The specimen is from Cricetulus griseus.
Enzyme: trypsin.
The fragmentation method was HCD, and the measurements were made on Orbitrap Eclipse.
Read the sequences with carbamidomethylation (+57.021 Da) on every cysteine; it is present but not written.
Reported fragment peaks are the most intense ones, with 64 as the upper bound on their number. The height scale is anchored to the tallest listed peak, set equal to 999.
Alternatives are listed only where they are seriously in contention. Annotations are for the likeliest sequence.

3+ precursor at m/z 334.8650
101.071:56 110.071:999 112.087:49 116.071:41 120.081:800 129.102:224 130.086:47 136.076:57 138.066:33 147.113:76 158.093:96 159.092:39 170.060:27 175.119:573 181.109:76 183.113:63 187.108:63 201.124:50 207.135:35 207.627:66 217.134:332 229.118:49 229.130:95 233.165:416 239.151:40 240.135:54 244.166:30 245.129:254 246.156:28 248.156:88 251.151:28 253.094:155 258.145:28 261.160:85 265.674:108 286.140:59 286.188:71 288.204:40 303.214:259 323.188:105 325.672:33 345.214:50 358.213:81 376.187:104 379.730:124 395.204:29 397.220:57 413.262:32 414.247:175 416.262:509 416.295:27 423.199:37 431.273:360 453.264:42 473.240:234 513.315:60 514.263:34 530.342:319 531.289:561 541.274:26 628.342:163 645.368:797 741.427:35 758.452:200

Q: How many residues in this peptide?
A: Peptide length = 8 residues.

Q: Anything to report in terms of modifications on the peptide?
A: None to report.

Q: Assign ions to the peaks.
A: [(120.081, "Imm-F"), (645.368, "y5"), (175.119, "y1"), (233.165, "internal FL-CO"), (431.273, "y3"), (217.134, "a2"), (530.342, "y4"), (303.214, "y2"), (245.129, "b2"), (473.240, "b4"), (758.452, "y6"), (414.247, "y3-NH3"), (628.342, "y5-NH3"), (379.730, "y6++"), (265.674, "y4++"), (323.188, "y5++"), (376.187, "internal FLD"), (158.093, "y1-NH3"), (261.160, "internal FL"), (358.213, "b3"), (286.188, "y2-NH3"), (207.627, "y3-NH3++"), (513.315, "y4-NH3"), (101.071, "Imm-Q"), (201.124, "internal LD-CO"), (229.118, "internal LD"), (112.087, "Imm-R-NH3"), (453.264, "y7++"), (741.427, "y6-NH3"), (413.262, "y3-H2O")]

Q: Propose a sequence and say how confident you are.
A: PFLDVQKR [99%]